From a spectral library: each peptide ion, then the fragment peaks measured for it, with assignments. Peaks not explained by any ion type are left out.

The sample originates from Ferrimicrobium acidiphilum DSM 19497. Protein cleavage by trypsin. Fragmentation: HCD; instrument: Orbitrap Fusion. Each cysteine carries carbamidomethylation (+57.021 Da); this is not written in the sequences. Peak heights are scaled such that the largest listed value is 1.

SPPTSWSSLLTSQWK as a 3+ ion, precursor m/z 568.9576
157.097 , 0.153 a(2) | 159.092 , 0.070 imm(W) | 185.091 , 0.100 b(2) | 215.138 , 0.039 internal LT
316.164 , 0.042 y(2)-NH3 | 333.191 , 0.133 y(2) | 381.711 , 0.081 y(6)^2 | 444.227 , 0.071 y(3)-NH3
470.228 , 0.054 b(5) | 472.218 , 0.053 internal PTSW | 548.284 , 0.284 y(4) | 638.296 , 0.084 b(6)-H2O
649.332 , 1.000 y(5) | 656.304 , 0.086 b(6) | 725.327 , 0.081 b(7)-H2O | 744.398 , 0.119 y(6)-H2O
745.390 , 0.056 y(6)-NH3 | 751.885 , 0.096 y(13)-H2O^2 | 752.384 , 0.128 y(13)-NH3^2 | 762.415 , 0.703 y(6)
812.359 , 0.335 b(8)-H2O | 830.369 , 0.250 b(8) | 875.497 , 0.162 y(7) | 925.440 , 0.199 b(9)-H2O
943.452 , 0.301 b(9) | 962.534 , 0.101 y(8) | 1049.555 , 0.049 y(9)
Reliability: 0.99

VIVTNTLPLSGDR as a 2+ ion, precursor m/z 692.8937
173.128 , 0.047 internal VT-CO | 175.119 , 0.032 y(1) | 185.165 , 0.353 a(2) | 201.123 , 0.066 internal VT
213.160 , 0.497 b(2) | 312.229 , 0.128 b(3) | 347.168 , 0.032 y(3) | 413.276 , 0.059 b(4)
416.215 , 0.038 internal VTNT | 434.199 , 0.039 y(4) | 528.279 , 0.044 y(10)-H2O^2 | 577.813 , 0.071 y(11)-H2O^2
578.309 , 0.077 y(11)-NH3^2 | 610.358 , 0.053 b(6)-H2O | 628.367 , 0.054 b(6) | 644.337 , 1.000 y(6)
683.884 , 0.066 prec-H2O^2 | 723.441 , 0.047 b(7)-H2O | 724.427 , 0.035 b(7)-NH3 | 757.421 , 0.277 y(7)
858.468 , 0.294 y(8) | 954.497 , 0.032 y(9)-H2O | 955.484 , 0.052 y(9)-NH3 | 972.511 , 0.380 y(9)
1055.549 , 0.060 y(10)-H2O | 1056.534 , 0.121 y(10)-NH3 | 1073.558 , 0.798 y(10) | 1154.617 , 0.037 y(11)-H2O
1155.602 , 0.107 y(11)-NH3 | 1172.626 , 0.591 y(11)
Reliability: 0.99

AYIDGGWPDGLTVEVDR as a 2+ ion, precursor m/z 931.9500
207.113 , 0.065 a(2) | 235.107 , 0.080 b(2) | 518.254 , 0.061 y(4) | 718.377 , 0.095 y(6)
735.345 , 0.070 a(7) | 763.336 , 0.098 b(7) | 888.482 , 0.080 y(8) | 1100.561 , 1.000 y(10)
1343.663 , 0.124 y(12) | 1400.696 , 0.116 y(13) | 1515.714 , 0.138 y(14)
Reliability: 0.99

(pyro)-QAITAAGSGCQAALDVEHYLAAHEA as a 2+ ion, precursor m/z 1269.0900
356.156 , 0.565 y(3) | 379.198 , 0.686 b(4)-H2O | 397.209 , 0.321 b(4) | 409.185 , 0.263 y(4)-H2O
450.236 , 1.000 b(5)-H2O | 468.246 , 0.478 b(5) | 498.229 , 0.476 y(5) | 539.286 , 0.640 b(6)
596.300 , 0.258 b(7) | 911.447 , 0.559 y(8) | 927.930 , 0.289 y(17)^2 | 999.954 , 0.433 y(19)^2
1035.464 , 0.244 y(20)^2 | 1071.492 , 0.262 a(12) | 1099.483 , 0.379 b(12) | 1121.507 , 0.262 y(22)^2
1139.557 , 0.387 y(10) | 1254.585 , 0.562 y(11) | 1367.667 , 0.371 y(12) | 1368.673 , 0.440 y(12)+i
1438.697 , 0.560 y(13) | 1509.722 , 0.408 y(14) | 1854.854 , 0.388 y(17) | 1998.893 , 0.524 y(19)
Reliability: 0.99

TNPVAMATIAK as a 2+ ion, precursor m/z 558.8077
147.113 , 0.023 y(1) | 169.134 , 0.158 internal PV-CO | 188.103 , 0.046 a(2) | 197.129 , 0.116 internal PV
199.072 , 0.051 b(2)-NH3 | 216.098 , 0.295 b(2) | 218.150 , 0.032 y(2) | 268.166 , 0.045 internal PVA
313.152 , 0.028 b(3) | 395.194 , 0.030 b(4)-NH3 | 432.282 , 0.034 y(4) | 451.263 , 1.000 y(9)^2
466.229 , 0.025 b(5)-NH3 | 470.246 , 0.034 internal PVAMA | 503.320 , 0.056 y(5) | 550.300 , 0.043 prec-NH3^2
571.290 , 0.033 internal PVAMAT | 634.361 , 0.137 y(6) | 705.397 , 0.567 y(7) | 804.465 , 0.156 y(8)
901.518 , 0.853 y(9)
Reliability: 0.99

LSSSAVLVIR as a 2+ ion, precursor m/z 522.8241
201.124 , 0.469 b(2) | 500.361 , 0.638 y(4) | 599.424 , 0.746 y(5) | 670.465 , 0.470 y(6)
757.499 , 0.454 y(7) | 844.531 , 1.000 y(8) | 931.553 , 0.992 y(9)
Reliability: 0.99